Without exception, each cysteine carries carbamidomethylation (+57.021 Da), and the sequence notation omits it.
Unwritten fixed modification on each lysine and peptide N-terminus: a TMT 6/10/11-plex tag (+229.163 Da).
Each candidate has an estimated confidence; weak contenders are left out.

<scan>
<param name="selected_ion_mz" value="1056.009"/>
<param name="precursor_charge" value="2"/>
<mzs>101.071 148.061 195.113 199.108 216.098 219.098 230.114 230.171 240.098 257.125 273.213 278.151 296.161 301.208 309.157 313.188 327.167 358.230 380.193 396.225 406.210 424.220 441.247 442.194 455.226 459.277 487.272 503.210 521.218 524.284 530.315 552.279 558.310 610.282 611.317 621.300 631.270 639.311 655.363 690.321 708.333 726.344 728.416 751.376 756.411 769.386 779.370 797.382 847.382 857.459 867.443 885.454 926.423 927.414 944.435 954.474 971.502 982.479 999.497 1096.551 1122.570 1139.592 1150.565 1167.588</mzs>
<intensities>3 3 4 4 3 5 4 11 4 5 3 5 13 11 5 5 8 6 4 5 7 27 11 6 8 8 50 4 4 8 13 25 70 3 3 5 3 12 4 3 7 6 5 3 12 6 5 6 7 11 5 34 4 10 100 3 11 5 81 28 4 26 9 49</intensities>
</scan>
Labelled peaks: 148.06 [y1], 219.10 [y2], 521.22 [y5], 847.38 [y8], 944.44 [y9], 301.21 [b1], 358.23 [b2], 487.27 [b3], 558.31 [b4], 655.36 [b5], 756.41 [b6], 885.45 [b7], 999.50 [b8], 1096.55 [b9], 1167.59 [b10], 503.21 [y5-H2O], 631.27 [y6-H2O], 926.42 [y9-H2O], 927.41 [y9-NH3], 867.44 [b7-H2O], 982.48 [b8-NH3], 1150.57 [b10-NH3], 273.21 [a1], 459.28 [a3], 530.32 [a4], 728.42 [a6], 857.46 [a7], 971.50 [a8], 1139.59 [a10], 195.11 [int. PP], 199.11 [int. PT], 216.10 [int. QS], 230.11 [int. TQ], 257.13 [int. QQ], 278.15 [int. PPT-H2O], 296.16 [int. PPT], 309.16 [int. PTQ-H2O], 327.17 [int. PTQ], 380.19 [int. NPAP], 424.22 [int. PPTQ], 442.19 [int. PTEN], 455.23 [int. PTQQ], 552.28 [int. PPTQQ], 610.28 [int. PTENPA], 639.31 [int. PPTQQS], 101.07 [imm. Q], 230.17 [cleaved tag]
ID: AGEAPTENPAPPTQQSSAE
Assignment confidence: 99%
Mods: only the fixed ones; Calculated mass: 2110.0017 Da; Share of listed intensity explained: 89%; Bonds covered: 14 of 18; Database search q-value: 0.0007

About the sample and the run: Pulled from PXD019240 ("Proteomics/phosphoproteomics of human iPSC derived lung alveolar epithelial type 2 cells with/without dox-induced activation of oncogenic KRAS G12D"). The biological source of the sample is Homo sapiens. Recorded for this sample: strain: iPSC line with NKX2-1 GFP and SFTPC tdTomato reporters; material: iPSC-derived alveolar epithelial type 2 cells; genotype: doxycycline-inducible KRAS G12D in AAVS1; extract: whole proteome; tmt mix: doxycycline vs vehicle. Enzymatic digestion was performed using trypsin. Instrument for these spectra: Q Exactive HF-X. These are deconvoluted peaks, so an ion of higher charge, the precursor included, can appear at its 1+ m/z.